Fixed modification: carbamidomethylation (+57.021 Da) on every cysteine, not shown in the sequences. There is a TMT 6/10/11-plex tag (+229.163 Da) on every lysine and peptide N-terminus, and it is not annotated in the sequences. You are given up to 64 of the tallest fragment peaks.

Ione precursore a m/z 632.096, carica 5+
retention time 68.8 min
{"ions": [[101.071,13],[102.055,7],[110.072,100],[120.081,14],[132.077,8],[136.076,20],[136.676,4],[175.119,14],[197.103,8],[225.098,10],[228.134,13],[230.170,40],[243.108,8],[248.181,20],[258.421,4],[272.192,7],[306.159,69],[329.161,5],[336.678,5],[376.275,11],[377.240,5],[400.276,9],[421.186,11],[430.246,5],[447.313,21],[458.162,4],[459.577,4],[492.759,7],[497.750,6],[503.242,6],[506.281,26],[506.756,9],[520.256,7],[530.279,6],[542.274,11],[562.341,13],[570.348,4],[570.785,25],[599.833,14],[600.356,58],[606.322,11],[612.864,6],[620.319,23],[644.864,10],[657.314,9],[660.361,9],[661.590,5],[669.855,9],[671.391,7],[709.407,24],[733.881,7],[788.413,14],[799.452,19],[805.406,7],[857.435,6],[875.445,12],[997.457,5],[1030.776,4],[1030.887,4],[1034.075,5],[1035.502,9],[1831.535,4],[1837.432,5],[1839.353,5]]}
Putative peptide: FEPGQSHAGVVQYSHNQM(ox)QEHVDMR
Confidence: 99%
Modifications: oxidation on M18 | Formula: C131[13C]4H203N40[15N]O43S2 | Matched intensity: 61% | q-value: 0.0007 | From protein: Collagen alpha-1(VI) chain (Col6a1, Q04857) | Protein's organism: Mus musculus | Precursor neutral mass: 3155.444 Da | Residues the ladder does not order: P3-G4, Y13-E20
Fragment annotation: 110.072 imm H, 306.159 y2, 230.170 intact tag, 506.281 b2, 570.785 b9(2+), 620.319 b10(2+), 136.076 imm Y, 120.081 imm F, 175.119 y1, 788.413 b5, 101.071 imm Q, 228.134 int VQ, 875.445 b6, 421.186 y3, 542.274 b8(2+), 225.098 int SH, 657.314 y5, 660.361 b4, 506.756 b7(2+), 669.855 b11(2+), 243.108 int NQ, 197.103 int SH-CO, 520.256 y4, 733.881 b12(2+), 102.055 imm E, 497.750 b7-H2O(2+), 857.435 b6-H2O, 997.457 y8-CH4SO, 377.240 b1, 329.161 y5(2+)

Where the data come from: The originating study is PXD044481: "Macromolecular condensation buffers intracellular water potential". Sample source (organism): Mus musculus. The proteins had been digested by trypsin. Spectra were recorded on Q Exactive using HCD fragmentation.